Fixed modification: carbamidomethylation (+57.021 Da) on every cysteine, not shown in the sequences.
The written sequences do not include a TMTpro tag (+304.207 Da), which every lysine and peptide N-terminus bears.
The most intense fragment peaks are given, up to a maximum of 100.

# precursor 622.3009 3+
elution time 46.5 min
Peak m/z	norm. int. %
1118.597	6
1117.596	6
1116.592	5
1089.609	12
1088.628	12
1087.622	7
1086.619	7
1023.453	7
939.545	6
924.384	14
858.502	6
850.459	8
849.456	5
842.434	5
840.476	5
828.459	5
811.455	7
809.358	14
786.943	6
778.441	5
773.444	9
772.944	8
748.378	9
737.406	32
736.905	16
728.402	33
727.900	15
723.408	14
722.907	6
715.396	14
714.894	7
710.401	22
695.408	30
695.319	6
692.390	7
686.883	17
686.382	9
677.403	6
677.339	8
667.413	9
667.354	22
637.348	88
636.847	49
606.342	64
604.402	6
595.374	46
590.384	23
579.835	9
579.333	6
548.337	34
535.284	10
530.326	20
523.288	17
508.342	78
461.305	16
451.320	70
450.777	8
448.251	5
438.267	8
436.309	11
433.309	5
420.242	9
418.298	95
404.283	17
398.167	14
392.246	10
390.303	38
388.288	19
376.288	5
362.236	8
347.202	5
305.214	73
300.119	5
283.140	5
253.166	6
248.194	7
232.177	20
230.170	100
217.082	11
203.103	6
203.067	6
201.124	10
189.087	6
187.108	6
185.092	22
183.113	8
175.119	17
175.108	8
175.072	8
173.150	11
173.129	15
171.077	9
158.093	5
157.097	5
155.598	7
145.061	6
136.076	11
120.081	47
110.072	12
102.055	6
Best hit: GVSFM[+15.9949]VDNCSTTAR - 90%
Formula: C70[13C]7H126N20[15N]2O27S2; Calculated monoisotopic mass: 1863.8780 Da; Precursor error: +1.6 ppm; Bond coverage: 12 of 13; Protein's organism: Arabidopsis thaliana; Order not shown by the fragments: T12-A13
Peak assignments: 305.214 [whole tag] | 120.081 [imm. F] | 548.337 [b(3)] | 695.408 [b(4)] | 530.326 [b(3)-18] | 175.119 [y(1)] | 461.305 [b(2)] | 809.358 [y(7)] | 924.384 [y(8)] | 535.284 [y(5)] | 667.413 [a(4)] | 362.236 [b(1)] | 1023.453 [y(9)] | 695.319 [y(6)] | 158.093 [y(1)-17] | 778.441 [b(5)-64] | 842.434 [b(5)] | 433.309 [a(2)] | 448.251 [y(4)] | 347.202 [y(3)]

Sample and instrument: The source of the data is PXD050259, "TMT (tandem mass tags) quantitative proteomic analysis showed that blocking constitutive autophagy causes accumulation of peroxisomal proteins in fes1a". Species: Arabidopsis thaliana. Experimental condition: material: seedlings; medium: MS solid medium. Digested with trypsin. Setup: Q Exactive HF, HCD.